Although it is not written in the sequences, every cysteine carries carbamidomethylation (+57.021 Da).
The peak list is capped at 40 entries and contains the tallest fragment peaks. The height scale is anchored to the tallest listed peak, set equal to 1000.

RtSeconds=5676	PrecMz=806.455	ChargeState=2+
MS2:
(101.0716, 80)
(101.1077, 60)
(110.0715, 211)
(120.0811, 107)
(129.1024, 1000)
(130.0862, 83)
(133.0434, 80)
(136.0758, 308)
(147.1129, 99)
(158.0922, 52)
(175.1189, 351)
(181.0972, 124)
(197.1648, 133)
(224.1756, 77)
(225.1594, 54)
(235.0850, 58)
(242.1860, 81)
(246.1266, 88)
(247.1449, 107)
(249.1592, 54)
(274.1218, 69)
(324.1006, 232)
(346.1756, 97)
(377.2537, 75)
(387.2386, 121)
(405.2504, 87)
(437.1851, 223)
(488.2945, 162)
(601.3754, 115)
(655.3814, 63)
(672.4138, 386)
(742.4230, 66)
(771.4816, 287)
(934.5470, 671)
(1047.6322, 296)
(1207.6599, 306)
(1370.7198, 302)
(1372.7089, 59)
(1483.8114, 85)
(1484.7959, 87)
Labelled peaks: 101.0716 immonium Q, 101.1077 a1+, 133.0434 immonium C(cam), 136.0758 immonium Y, 158.0922 y1-NH3+, 175.1189 y1+, 224.1756 b2-H2O+, 225.1594 b2-NH3+, 242.1860 b2+, 246.1266 int(CI-CO), 274.1218 int(CI), 324.1006 int(YC), 377.2537 a3+, 387.2386 b3-H2O+, 405.2504 b3+, 437.1851 int(LYC), 488.2945 y4+, 601.3754 y5+, 655.3814 y6-NH3+, 672.4138 y6+, 771.4816 y7+, 934.5470 y8+, 1047.6322 y9+, 1207.6599 y10+, 1370.7198 y11+, 1483.8114 y12+
Ranking:
1. KLYCIYVAIGQKR (0.99)
Mods: only the fixed ones | Monoisotopic mass: 1610.8967 Da | Backbone bonds with an ion: 10 of 12 | Protein's organism: Homo sapiens | Precursor neutral mass: 1610.895 Da

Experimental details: This one is from Homo sapiens. Conditions of this sample: material: peripheral blood mononuclear cells; treatment: inflammatory stimulation; extract: cytoplasmic protein fraction; method: Q Exactive, shotgun LC-MS/MS. The digestion used trypsin. Fragmentation | HCD.